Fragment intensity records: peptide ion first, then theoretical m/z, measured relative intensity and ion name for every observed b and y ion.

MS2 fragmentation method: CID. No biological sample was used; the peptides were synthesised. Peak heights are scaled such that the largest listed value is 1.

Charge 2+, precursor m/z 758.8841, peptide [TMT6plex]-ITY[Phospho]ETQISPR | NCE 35
272.1717: 0.33 y2
343.2543: 0.41 b1
359.2037: 0.56 y3
415.7220: 0.04 y7²⁺
444.3019: 0.13 b2
472.2878: 0.33 y4
587.7606: 0.03 y9²⁺
600.3464: 0.17 y5
687.3316: 0.23 b3
701.3940: 1.00 y6
816.3742: 0.38 b4
830.4366: 0.12 y7
917.4219: 0.13 b5
1045.4805: 0.44 b6
1073.4663: 0.16 y8
1158.5646: 0.80 b7
1174.5140: 0.77 y9
1245.5966: 0.14 b8
1342.6493: 0.15 b9

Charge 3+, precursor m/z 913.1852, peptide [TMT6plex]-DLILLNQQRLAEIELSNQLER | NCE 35
273.1557: 0.02 y4²⁺
330.1772: 0.01 y5²⁺
345.1971: 0.32 b1
417.2456: 0.02 y3
430.2352: 0.09 y7²⁺
458.2812: 0.30 b2
545.3042: 0.03 y4
571.3653: 0.45 b3
659.3471: 0.09 y5
662.4009: 0.28 b9²⁺
684.4493: 0.42 b4
718.9430: 0.16 b10²⁺
746.3792: 0.16 y6
754.4615: 0.19 b11²⁺
785.9310: 0.06 y13²⁺
797.5334: 0.34 b5
818.9828: 1.00 b12²⁺
849.9603: 0.05 y14²⁺
859.4632: 0.44 y7
875.5248: 0.34 b13²⁺
940.0461: 0.51 b14²⁺
971.0110: 0.16 y16²⁺
988.5058: 0.25 y8
996.5882: 0.29 b15²⁺
1027.5531: 0.32 y17²⁺
1039.6349: 0.17 b7
1084.0951: 0.78 y18²⁺
1097.1256: 0.16 b17²⁺
1101.5898: 0.46 y9
1140.6372: 0.26 y19²⁺
1161.1549: 0.14 b18²⁺
1167.6935: 0.04 b8
1197.1792: 0.44 y20²⁺
1217.6970: 0.11 b19²⁺
1230.6324: 0.14 y10
1282.2183: 0.31 b20²⁺
1301.6696: 0.21 y11
1323.7946: 0.01 b9
1414.7537: 0.20 y12
1436.8787: 0.02 b10
1507.9158: 0.04 b11
1636.9584: 0.04 b12
1750.0425: 0.03 b13
1879.0851: 0.02 b14

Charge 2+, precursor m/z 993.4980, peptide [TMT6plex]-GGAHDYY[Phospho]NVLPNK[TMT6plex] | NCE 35
344.2131: 0.02 b2
376.2757: 0.18 y1
415.2502: 0.07 b3
415.7034: 0.03 b6²⁺
490.3187: 0.03 y2
552.3091: 0.07 b4
587.3714: 1.00 y3
660.3336: 0.03 y8²⁺
667.3361: 0.39 b5
700.4555: 0.21 y4
748.8423: 0.03 b11²⁺
786.3765: 0.04 y10²⁺
799.5239: 0.07 y5
805.8637: 0.02 b12²⁺
830.3994: 0.09 b6
850.4058: 0.02 y12²⁺
913.5668: 0.16 y6
1073.4291: 0.07 b7
1156.5964: 0.05 y7
1187.4720: 0.05 b8
1286.5404: 0.18 b9
1319.6598: 0.24 y8
1399.6245: 0.56 b10
1434.6868: 0.07 y9
1496.6772: 0.03 b11
1571.7457: 0.02 y10
1610.7202: 0.06 b12
1642.7828: 0.02 y11
1699.8042: 0.03 y12

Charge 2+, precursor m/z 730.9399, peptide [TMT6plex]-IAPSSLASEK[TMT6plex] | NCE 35
343.2543: 0.39 b1
376.2757: 0.17 y1
414.2914: 0.45 b2
505.3183: 0.08 y2
511.3441: 0.02 b3
524.2978: 0.01 y8²⁺
559.8163: 0.03 y9²⁺
592.3503: 0.19 y3
598.3762: 0.05 b4
663.3875: 0.16 y4
685.4082: 0.09 b5
776.4716: 0.08 y5
798.4922: 0.09 b6
863.5035: 0.10 y6
869.5294: 0.08 b7
950.5356: 0.05 y7
956.5614: 0.05 b8
1047.5884: 1.00 y8
1085.6040: 0.13 b9
1118.6255: 0.55 y9

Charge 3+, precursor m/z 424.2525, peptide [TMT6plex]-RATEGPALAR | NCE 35
175.1190: 0.32 y1
193.6393: 0.07 b1²⁺
215.6423: 0.06 y4²⁺
229.1579: 0.08 b2²⁺
246.1561: 0.10 y2
264.1686: 0.21 y5²⁺
279.6817: 0.07 b3²⁺
292.6794: 0.06 y6²⁺
344.2030: 0.54 b4²⁺
357.2007: 0.04 y7²⁺
359.2401: 0.21 y3
372.7137: 0.11 b5²⁺
386.2713: 0.05 b1
407.7245: 0.13 y8²⁺
430.2773: 0.18 y4
443.2431: 0.15 y9²⁺
456.7587: 0.22 b7²⁺
457.3084: 0.61 b2
513.3007: 1.00 b8²⁺
527.3300: 0.26 y5
548.8193: 0.73 b9²⁺
558.3561: 0.50 b3
584.3515: 0.35 y6
687.3987: 0.02 b4
713.3940: 0.03 y7
744.4202: 0.01 b5
814.4418: 0.02 y8
885.4789: 0.01 y9
912.5101: 0.03 b7

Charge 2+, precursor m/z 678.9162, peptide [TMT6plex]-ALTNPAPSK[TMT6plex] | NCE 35
301.2073: 0.20 b1
376.2757: 0.17 y1
414.2914: 0.27 b2
463.3078: 0.04 y2
472.2741: 0.02 y7²⁺
515.3391: 0.30 b3
560.3605: 0.88 y3
629.3820: 0.86 b4
631.3976: 0.18 y4
726.4348: 0.11 b5
728.4504: 1.00 y5
797.4719: 0.46 b6
842.4933: 0.28 y6
943.5410: 0.29 y7
981.5566: 0.06 b8
1056.6251: 0.16 y8

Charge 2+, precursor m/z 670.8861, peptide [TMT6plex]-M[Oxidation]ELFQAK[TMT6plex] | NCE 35
376.2757: 0.65 y1
377.2056: 0.30 b1
447.3128: 0.68 y2
506.2482: 0.66 b2
575.3714: 0.62 y3
619.3323: 0.52 b3
722.4398: 0.92 y4
766.4007: 0.34 b4
835.5239: 1.00 y5
894.4592: 0.34 b5
964.5665: 0.51 y6
965.4964: 0.60 b6

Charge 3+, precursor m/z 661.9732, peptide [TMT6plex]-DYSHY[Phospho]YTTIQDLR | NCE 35
288.2030: 0.49 y2
345.1971: 0.07 b1
366.6794: 0.26 b4²⁺
403.2299: 0.03 y3
488.1942: 0.63 b5²⁺
505.2693: 0.03 y8²⁺
508.2605: 0.04 b2
531.2885: 0.13 y4
569.7258: 0.22 b6²⁺
595.2925: 0.14 b3
620.2497: 0.16 b7²⁺
626.7841: 0.07 y9²⁺
644.3726: 0.22 y5
670.7735: 0.06 b8²⁺
695.3135: 0.05 y10²⁺
727.3156: 0.04 b9²⁺
732.3514: 0.12 b4
738.8296: 0.01 y11²⁺
745.4203: 0.19 y6
791.3448: 0.10 b10²⁺
820.3613: 0.06 y12²⁺
846.4680: 0.23 y7
848.8583: 1.00 b11²⁺
905.4003: 0.04 b12²⁺
975.3811: 0.04 b5
1009.5313: 0.18 y8
1138.4445: 0.03 b6
1239.4921: 0.02 b7
1252.5609: 0.06 y9

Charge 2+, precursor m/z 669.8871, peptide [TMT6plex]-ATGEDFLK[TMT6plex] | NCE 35
301.2073: 0.14 b1
376.2757: 0.30 y1
402.2550: 0.08 b2
459.2765: 0.04 b3
489.3598: 0.11 y2
588.3190: 0.18 b4
636.4282: 1.00 y3
703.3460: 0.97 b5
751.4551: 0.18 y4
850.4144: 0.15 b6
880.4977: 0.05 y5
937.5192: 0.17 y6
963.4985: 0.20 b7
1038.5669: 0.29 y7